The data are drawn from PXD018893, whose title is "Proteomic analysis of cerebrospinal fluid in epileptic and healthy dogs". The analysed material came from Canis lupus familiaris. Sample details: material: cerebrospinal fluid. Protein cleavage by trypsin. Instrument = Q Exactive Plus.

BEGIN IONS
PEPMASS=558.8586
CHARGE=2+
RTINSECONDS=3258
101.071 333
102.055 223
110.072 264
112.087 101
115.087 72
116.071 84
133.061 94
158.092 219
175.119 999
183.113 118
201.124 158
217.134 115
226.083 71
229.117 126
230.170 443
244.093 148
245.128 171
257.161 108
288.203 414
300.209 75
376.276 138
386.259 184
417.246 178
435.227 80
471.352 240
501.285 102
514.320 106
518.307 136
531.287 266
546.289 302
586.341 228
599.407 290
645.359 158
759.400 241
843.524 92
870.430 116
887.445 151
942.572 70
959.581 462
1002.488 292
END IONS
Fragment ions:
175.119	y1 +R
518.307	y4 +PFV
471.352	b2 +LK[TMT6plex]
599.407	b3 +Q
843.524	b5 +PF
158.092	y1-NH3
257.161	y2-NH3
501.285	y4-NH3
101.071	imm. Q
112.087	imm. R-NH3
230.170	tag ion
Assignment: LK[TMT6plex]QPFVR
Probability: 0.95
Other possibilities: -
Chemical formula: C50[13C]4H90N13[15N]O11
Mass error: +0.8 ppm
Bond coverage: 4 of 6
Protein: Angiotensinogen (AGT, A0A8C0NFU3)
Position in protein: 271-277
Taxon: Canis lupus